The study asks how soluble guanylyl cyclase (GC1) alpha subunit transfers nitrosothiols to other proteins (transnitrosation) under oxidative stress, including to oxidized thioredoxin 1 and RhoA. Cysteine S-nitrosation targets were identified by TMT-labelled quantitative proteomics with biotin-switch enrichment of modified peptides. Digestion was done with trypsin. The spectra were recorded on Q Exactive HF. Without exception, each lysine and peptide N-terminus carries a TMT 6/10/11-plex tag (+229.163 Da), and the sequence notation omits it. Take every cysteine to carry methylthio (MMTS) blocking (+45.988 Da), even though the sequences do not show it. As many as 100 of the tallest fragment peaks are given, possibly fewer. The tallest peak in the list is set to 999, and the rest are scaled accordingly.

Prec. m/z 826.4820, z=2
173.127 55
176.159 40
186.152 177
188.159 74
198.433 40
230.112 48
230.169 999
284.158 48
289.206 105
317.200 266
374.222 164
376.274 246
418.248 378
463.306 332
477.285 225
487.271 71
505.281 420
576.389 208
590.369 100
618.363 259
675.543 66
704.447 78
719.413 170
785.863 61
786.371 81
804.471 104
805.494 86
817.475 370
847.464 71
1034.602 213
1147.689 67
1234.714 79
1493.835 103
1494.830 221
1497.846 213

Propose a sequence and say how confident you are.
STSITQTQLSK [firm]

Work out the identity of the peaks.
376.27 (y(1)), 463.31 (y(2)), 576.39 (y(3)), 704.45 (y(4)), 805.49 (y(5)), 1034.60 (y(7)), 1147.69 (y(8)), 1234.71 (y(9)), 317.20 (b(1)), 418.25 (b(2)), 505.28 (b(3)), 618.36 (b(4)), 719.41 (b(5)), 847.46 (b(6)), 487.27 (b(3)-18), 289.21 (a(1)), 477.29 (a(3)), 590.37 (a(4)), 817.48 (precursor-18^2+), 230.11 (internal-TQ), 230.17 (tag ion)

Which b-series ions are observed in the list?
b1, b2, b3, b4, b5 and b6.

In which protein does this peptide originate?
NADH-ubiquinone oxidoreductase chain 5 (Mt-nd5, P11661, Rattus norvegicus), residues 564 to 574; it is shared, with other genes numbering 1.